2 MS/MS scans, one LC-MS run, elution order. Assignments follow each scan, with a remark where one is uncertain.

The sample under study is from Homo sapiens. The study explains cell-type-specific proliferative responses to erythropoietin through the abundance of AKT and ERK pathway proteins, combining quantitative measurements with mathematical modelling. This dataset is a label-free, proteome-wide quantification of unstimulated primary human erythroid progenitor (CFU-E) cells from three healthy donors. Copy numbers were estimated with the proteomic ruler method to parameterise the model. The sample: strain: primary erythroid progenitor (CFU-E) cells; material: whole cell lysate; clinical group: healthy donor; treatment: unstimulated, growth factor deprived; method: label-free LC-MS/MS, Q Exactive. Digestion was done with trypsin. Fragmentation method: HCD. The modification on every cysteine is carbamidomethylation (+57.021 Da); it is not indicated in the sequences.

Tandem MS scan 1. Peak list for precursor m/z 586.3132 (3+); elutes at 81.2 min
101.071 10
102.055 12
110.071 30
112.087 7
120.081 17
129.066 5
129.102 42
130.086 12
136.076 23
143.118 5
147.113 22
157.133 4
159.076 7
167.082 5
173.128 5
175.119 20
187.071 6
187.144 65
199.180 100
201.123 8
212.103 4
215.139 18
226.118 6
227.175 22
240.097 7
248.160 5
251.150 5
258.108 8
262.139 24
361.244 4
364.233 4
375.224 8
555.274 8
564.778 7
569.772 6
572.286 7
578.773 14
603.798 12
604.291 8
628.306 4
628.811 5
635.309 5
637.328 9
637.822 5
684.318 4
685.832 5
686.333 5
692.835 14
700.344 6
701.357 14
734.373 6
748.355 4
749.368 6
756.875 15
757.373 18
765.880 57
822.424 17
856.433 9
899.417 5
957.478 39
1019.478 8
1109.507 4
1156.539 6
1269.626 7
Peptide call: LIEQYALREEHIDK
Confidence: very high, 99%
Other possibilities: none found
Modifications: none | Share of listed intensity explained: 54% | Order taken from the database: Y5-H11
Marked peaks: {"199.18": "a2+", "765.88": "y12++", "129.10": "y1-H2O+", "110.07": "immonium H", "262.14": "y2+", "136.08": "immonium Y", "147.11": "y1+", "227.18": "b2+", "757.37": "y12-NH3++", "822.42": "y13++", "756.88": "y12-H2O++", "701.36": "y11++", "130.09": "y1-NH3+", "102.06": "immonium E", "101.07": "immonium Q", "637.33": "y10++", "258.11": "int(EQ)", "375.22": "y3+", "240.10": "int(EQ-H2O)", "112.09": "immonium R-NH3", "628.81": "y10-NH3++", "251.15": "int(HI)"}

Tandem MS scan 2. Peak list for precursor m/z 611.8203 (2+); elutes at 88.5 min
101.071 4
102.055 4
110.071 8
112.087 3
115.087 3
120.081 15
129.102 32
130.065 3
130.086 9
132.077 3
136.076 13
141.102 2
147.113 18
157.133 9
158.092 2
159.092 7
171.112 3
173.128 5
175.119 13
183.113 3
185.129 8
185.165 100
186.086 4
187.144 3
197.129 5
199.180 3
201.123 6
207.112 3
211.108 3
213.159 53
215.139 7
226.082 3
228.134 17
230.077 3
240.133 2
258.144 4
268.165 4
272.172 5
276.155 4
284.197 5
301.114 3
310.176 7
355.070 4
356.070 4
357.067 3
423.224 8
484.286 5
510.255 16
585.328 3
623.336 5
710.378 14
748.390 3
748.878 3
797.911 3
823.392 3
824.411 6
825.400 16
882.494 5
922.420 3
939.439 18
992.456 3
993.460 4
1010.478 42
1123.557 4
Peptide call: VLANN(+0.98)SLSFEK
Confidence: moderate, 80%
Other possibilities: VLAN(+0.98)NSLSFEK (very low, 20%)
Marked peaks, taking the likeliest candidate: {"185.17": "a2+", "213.16": "b2+", "1010.48": "y9+", "129.10": "y1-H2O+", "939.44": "y8+", "147.11": "y1+", "510.26": "y4+", "825.40": "y7+", "120.08": "immonium F", "710.38": "y6+", "157.13": "int(LA-CO)", "130.09": "y1-NH3+", "423.22": "y3+", "185.13": "int(LA)", "201.12": "int(SL)", "284.20": "b3+", "623.34": "y5+", "173.13": "int(SL-CO)", "102.06": "immonium E", "276.16": "y2+", "258.14": "y2-H2O+", "186.09": "int(AN)", "993.46": "y9-NH3+", "1123.56": "y10+", "922.42": "y8-NH3+", "230.08": "int(NN(+0.98))", "183.11": "int(SL-H2O)", "301.11": "int(ANN(+0.98))", "158.09": "int(AN-CO)"}